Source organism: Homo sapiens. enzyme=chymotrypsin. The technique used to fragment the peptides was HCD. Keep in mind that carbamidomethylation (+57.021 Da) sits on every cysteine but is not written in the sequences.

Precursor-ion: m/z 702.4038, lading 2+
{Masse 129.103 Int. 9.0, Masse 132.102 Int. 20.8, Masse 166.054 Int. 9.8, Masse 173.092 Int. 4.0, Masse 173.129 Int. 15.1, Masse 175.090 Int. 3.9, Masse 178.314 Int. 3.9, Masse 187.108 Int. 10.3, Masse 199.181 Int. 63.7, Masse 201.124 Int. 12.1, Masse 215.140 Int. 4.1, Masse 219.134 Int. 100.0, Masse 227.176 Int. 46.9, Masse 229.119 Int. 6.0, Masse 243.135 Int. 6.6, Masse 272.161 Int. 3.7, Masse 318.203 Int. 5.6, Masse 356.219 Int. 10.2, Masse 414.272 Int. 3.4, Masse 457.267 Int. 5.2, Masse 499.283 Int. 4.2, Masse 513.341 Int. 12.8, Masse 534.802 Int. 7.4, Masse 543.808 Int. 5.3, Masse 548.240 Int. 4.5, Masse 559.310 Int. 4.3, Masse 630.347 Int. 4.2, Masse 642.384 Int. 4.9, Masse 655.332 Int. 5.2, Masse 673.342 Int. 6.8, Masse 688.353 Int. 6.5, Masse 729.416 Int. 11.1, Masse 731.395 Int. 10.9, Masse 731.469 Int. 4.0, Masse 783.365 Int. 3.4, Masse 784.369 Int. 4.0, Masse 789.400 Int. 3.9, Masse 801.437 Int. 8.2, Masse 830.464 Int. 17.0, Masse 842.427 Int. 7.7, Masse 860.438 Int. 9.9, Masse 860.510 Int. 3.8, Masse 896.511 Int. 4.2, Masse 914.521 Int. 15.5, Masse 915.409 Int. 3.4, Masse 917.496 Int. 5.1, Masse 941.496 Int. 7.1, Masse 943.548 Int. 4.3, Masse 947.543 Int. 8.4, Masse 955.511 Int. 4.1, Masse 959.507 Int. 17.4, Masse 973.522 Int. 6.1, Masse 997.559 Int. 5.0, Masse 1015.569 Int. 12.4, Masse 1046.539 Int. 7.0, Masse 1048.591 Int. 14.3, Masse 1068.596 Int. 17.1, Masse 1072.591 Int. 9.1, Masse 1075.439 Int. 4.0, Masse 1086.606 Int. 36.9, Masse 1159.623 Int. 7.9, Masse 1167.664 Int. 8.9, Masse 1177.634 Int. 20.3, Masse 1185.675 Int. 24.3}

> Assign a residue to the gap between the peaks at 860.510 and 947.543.
Taking the difference yields 87.033, in agreement with serine (S), residue mass 87.032.

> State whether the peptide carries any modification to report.
No, none to report.

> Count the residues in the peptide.
Residue count: 13.

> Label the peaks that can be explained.
m/z 219.13: y2
m/z 199.18: a2
m/z 227.18: b2
m/z 1086.61: b10
m/z 1185.68: b11
m/z 132.10: y1
m/z 1177.63: y11
m/z 1068.60: b10-H2O
m/z 914.52: b8
m/z 1048.59: y10
m/z 1015.57: b9
m/z 201.12: y2-H2O
m/z 187.11: int. VS
m/z 356.22: b3
m/z 1167.66: b11-H2O
m/z 947.54: y9
m/z 801.44: b7
m/z 1159.62: y11-H2O
m/z 534.80: b10-H2O²⁺
m/z 673.34: b6
m/z 243.14: int. LE
m/z 318.20: y3
m/z 543.81: b10²⁺
m/z 655.33: b6-H2O
m/z 457.27: b4
m/z 997.56: b9-H2O
m/z 499.28: b9-H2O²⁺
m/z 896.51: b8-H2O
m/z 215.14: int. IT
m/z 731.47: y7
m/z 173.09: int. TA
m/z 860.51: y8
m/z 272.16: int. TAV
m/z 414.27: int. KITA

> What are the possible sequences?
LLETSEKITAVSL
How sure: confident, 99%

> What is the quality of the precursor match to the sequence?
That is an error of +0.8 ppm, since the calculated m/z is 702.4032.

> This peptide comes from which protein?
Pro-epidermal growth factor (EGF, P01133), residues 195 to 207.

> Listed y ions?
y1, y2, y3, y7, y8, y9, y10 and y11.

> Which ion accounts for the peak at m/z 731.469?
Peak m/z 731.469 -> y7: the last 7 residues (KITAVSL), charge 1+.